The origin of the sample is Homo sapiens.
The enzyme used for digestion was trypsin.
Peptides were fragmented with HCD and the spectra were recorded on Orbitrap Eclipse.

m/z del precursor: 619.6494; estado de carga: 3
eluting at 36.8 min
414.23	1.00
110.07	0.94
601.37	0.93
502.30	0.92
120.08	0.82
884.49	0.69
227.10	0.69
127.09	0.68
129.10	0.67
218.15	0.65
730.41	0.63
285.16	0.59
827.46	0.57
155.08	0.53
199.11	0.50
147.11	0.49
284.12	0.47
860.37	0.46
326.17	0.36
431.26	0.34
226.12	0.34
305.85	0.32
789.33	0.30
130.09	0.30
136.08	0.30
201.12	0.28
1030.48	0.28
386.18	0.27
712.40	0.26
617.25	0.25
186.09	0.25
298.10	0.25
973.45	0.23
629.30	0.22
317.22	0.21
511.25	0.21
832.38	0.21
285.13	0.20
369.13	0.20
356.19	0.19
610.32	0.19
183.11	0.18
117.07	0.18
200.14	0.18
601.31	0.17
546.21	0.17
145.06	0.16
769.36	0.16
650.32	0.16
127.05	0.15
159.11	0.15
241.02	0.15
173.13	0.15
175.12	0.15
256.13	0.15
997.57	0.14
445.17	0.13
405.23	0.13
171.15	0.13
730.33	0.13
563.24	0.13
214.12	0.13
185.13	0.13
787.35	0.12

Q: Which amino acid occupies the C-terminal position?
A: K (lysine).

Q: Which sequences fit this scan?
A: GSVTFHC[Carbamidomethyl]ALGPEVANVAK
ID confidence: 99%

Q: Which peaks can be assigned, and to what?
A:
147.11	y1 +K
218.15	y2 +A
317.22	y3 +V
159.11	y3²⁺
431.26	y4 +N
502.30	y5 +A
601.37	y6 +V
730.41	y7 +E
827.46	y8 +P
414.23	y8²⁺
884.49	y9 +G
997.57	y10 +L
145.06	b2 +GS
629.30	b6
789.33	b7 +C[Carbamidomethyl]
860.37	b8 +A
973.45	b9 +L
1030.48	b10 +G
129.10	y1-H2O
130.09	y1-NH3
200.14	y2-H2O
201.12	y2-NH3
712.40	y7-H2O
405.23	y8-H2O²⁺
127.05	b2-H2O
226.12	b3-H2O
117.07	a2
601.31	a6
832.38	a8
127.09	internal GP-CO
155.08	internal GP
185.13	internal AL
186.09	internal AN
199.11	internal PE-CO
214.12	internal NV
227.10	internal PE
284.12	internal GPE
285.13	internal FH
285.16	internal VAN
298.10	internal HC[Carbamidomethyl]
326.17	internal PEV
356.19	internal ANVA
369.13	internal HC[Carbamidomethyl]A
386.18	internal TFH
445.17	internal FHC[Carbamidomethyl]
511.25	internal PEVAN
546.21	internal TFHC[Carbamidomethyl]
610.32	internal PEVANV
110.07	Imm-H
120.08	Imm-F